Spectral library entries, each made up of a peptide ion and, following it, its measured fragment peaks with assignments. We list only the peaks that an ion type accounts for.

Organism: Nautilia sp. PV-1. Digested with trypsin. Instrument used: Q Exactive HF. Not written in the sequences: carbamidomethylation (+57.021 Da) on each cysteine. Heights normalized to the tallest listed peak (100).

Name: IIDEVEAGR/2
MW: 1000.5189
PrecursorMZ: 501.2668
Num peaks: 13
102.05 2 imm. E
175.12 10 y1
199.18 56 a2
227.17 10 b2
229.12 3 internal ID
303.18 10 y3
342.20 4 b3
432.22 12 y4
531.29 15 y5
642.32 2 y6-18
660.33 17 y6
775.36 100 y7
888.43 21 y8
Match probability: 99%

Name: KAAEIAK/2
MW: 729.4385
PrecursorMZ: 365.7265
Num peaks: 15
129.10 100 y1-18
130.09 27 y1-17
143.08 5 internal AA
147.11 38 y1
183.11 8 b2-17
200.14 10 b2
218.15 24 y2
272.12 22 internal AAE
331.23 8 y3
357.21 40 parent-17^2+
383.19 8 b4-17
385.20 8 internal AAEI
496.28 9 b5-17
531.31 28 y5
602.35 73 y6
Match probability: 99%

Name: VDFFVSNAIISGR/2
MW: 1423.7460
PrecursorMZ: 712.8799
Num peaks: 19
120.08 100 imm. F
175.12 10 y1
187.11 6 a2
215.10 20 b2
232.14 6 y2
319.17 14 y3
362.17 29 b3
410.17 6 internal DFF
432.26 12 y4
481.24 5 a4
509.24 5 b4
545.34 7 y5
616.38 5 y6
663.34 6 y12^2+
730.42 23 y7
800.42 7 y8-17
817.45 86 y8
916.52 61 y9
1063.59 26 y10
Match probability: 99%

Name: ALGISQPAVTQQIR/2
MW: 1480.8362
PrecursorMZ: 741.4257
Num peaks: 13
157.13 6 a2
185.13 5 b2
216.10 5 internal SQ
242.15 26 b3
288.20 4 y2
327.24 16 a4
355.23 6 b4
645.36 15 y5
744.43 5 y6
912.52 100 y8
1040.58 15 y9
1110.58 5 y10-17
1127.62 37 y10
Match probability: 99%